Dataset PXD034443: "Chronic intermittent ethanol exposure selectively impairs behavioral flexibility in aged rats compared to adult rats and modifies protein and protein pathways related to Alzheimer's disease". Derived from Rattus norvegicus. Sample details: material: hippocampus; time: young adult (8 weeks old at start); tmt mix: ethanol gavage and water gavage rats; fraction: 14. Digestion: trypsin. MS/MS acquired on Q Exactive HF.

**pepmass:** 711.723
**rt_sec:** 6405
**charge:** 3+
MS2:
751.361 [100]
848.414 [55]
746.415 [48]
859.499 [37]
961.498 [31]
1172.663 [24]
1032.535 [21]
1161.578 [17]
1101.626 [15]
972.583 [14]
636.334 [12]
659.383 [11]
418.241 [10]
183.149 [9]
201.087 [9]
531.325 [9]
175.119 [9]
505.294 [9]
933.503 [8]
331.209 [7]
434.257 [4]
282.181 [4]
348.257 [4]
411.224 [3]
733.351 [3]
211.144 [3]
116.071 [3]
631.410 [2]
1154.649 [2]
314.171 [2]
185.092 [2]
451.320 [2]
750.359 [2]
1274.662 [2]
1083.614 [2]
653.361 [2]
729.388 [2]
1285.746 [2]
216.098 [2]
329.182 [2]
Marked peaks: 175.119 = y1 | 183.149 = internal PI-CO | 201.087 = internal AE | 211.144 = internal PI | 216.098 = internal SQ | 282.181 = internal PIA | 314.171 = internal IAE | 329.182 = internal LSQ | 331.209 = y3 | 411.224 = internal PIAE | 418.241 = y4 | 434.257 = b1 | 505.294 = b2 | 531.325 = y5 | 636.334 = b3 | 659.383 = y6 | 729.388 = y7-NH3 | 733.351 = b4-H2O | 746.415 = y7 | 751.361 = b4 | 848.414 = b5 | 859.499 = y8 | 933.503 = a6 | 961.498 = b6 | 972.583 = y9 | 1032.535 = b7 | 1083.614 = y10-H2O | 1101.626 = y10 | 1154.649 = y11-H2O | 1161.578 = b8 | 1172.663 = y11 | 1274.662 = b9 | 1285.746 = y12
Putative IDs:
1) (tmtpro)-EAMDPIAELLSQLSGVR	99%
PTMs: a TMTpro tag on the N-terminus
Intensity explained: 97%
Cleavages seen: 15 of 16
Observed mass: 2132.147 Da
Order not fixed by the main ion series: G15-V16